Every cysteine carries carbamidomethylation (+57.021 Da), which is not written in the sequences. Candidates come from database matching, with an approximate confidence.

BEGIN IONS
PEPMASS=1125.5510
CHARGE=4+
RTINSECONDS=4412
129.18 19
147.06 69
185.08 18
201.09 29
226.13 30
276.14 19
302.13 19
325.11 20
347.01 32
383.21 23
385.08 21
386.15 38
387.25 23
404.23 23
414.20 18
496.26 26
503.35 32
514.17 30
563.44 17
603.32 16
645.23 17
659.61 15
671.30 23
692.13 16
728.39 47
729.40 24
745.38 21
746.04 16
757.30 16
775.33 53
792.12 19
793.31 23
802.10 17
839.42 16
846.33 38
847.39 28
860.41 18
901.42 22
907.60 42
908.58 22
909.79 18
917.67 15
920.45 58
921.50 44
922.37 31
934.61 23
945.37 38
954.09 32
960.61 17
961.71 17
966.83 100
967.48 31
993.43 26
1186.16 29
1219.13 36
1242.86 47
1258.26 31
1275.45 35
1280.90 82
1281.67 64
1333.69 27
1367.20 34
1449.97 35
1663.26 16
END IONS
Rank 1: AETTEKDAVTEDSPQPPLPSVRDEPVRPDQETQQPQVQEK
Match confidence: 90%
Next best: nothing close
Mods: none
Monoisotopic mass: 4498.1736 Da
Precursor mass error: +0.3 ppm
Share of listed intensity explained: 43%
Precursor neutral mass: 4498.175 Da
Interpreted peaks: 147.06 y1, 276.14 y2, 404.23 y3, 503.35 y4, 728.39 y6, 954.09 y16++, 966.83 y25+++, 1663.26 y29++, 1280.90 y34+++, 201.09 b2, 302.13 b3, 775.33 b7, 846.33 b8, 945.37 b9, 802.10 b15++, 1258.26 b34+++, 839.42 y7-NH3, 967.48 y8-NH3, 385.08 b4-H2O, 514.17 b5-H2O, 757.30 b7-H2O, 386.15 y3-H2O or b4-NH3, 729.40 y6 isotope

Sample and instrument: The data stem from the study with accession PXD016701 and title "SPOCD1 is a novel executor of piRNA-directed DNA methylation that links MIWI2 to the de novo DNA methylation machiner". The sample under study is from Mus musculus. Recorded for this sample: material: foetal testis; time: embryonic day 16.5; genotype: Spocd1 HA-tagged (Spocd1HA/+); treatment: benzonase; extract: anti-HA immunoprecipitation. The protease used was trypsin. Instrument: Orbitrap Fusion Lumos, HCD. The fragment scans are low resolution (about ±0.5 m/z).